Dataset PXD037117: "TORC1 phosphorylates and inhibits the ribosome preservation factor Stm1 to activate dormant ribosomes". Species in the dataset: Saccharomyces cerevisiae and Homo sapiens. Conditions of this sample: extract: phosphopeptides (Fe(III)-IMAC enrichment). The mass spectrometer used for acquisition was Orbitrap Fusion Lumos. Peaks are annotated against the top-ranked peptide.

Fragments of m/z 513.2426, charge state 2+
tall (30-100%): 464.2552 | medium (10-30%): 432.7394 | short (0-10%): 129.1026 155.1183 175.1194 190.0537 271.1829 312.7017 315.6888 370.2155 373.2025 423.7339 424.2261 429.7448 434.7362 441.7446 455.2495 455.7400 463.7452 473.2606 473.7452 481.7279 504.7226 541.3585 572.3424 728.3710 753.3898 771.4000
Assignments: -
Sequences that fit: no reliable match